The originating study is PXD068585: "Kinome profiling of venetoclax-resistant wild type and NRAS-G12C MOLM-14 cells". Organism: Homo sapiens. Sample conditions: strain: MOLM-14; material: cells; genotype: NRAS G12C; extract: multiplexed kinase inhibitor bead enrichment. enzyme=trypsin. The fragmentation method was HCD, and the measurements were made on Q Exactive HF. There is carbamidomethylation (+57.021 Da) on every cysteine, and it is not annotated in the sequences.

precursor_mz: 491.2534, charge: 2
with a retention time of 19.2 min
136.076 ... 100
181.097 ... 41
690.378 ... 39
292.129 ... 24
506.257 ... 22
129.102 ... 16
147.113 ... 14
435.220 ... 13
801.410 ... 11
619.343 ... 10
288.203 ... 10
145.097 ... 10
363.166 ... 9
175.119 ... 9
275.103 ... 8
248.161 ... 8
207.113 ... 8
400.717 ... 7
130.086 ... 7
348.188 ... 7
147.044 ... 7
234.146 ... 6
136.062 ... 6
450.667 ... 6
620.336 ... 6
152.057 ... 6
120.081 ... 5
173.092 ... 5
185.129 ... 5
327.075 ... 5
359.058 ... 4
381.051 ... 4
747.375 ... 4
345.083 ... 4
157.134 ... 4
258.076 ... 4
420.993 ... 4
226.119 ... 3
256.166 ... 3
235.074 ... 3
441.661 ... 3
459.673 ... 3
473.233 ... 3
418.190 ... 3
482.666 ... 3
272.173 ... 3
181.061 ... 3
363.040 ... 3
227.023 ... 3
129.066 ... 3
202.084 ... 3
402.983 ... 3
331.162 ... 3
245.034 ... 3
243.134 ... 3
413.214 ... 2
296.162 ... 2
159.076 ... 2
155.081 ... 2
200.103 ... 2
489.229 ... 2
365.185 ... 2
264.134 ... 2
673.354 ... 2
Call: YQAIASNSK
Assignment confidence: 0.99
Alternative assignments: none
Calculated monoisotopic mass: 980.4927 Da
Error: -0.5 ppm
Explained intensity: 61%
Bond coverage: 7 of 8
Protein: Erlin-1 (ERLIN1, O75477)
Residues: 288-296
Precursor neutral mass: 980.492 Da
Order not shown by the fragments: Y1-Q2
Matched peaks: y(1) (147.113), y(2) (234.146), y(3) (348.188), y(4) (435.220), y(5) (506.257), y(6) (619.343), y(7) (690.378), b(2) (292.129), b(3) (363.166), y(1)-H2O (129.102), y(1)-NH3 (130.086), y(3)-NH3 (331.162), y(4)-NH3 (418.190), y(5)-NH3 (489.229), y(7)-NH3 (673.354), y(8)-NH3 (801.410), y(8)-H2O++ (400.717), b(2)-NH3 (275.103), a(2) (264.134), internal AI-CO (157.134), internal AS (159.076), internal AI (185.129), internal QA (200.103), internal SN (202.084), internal AIA (256.166), imm. Y (136.076)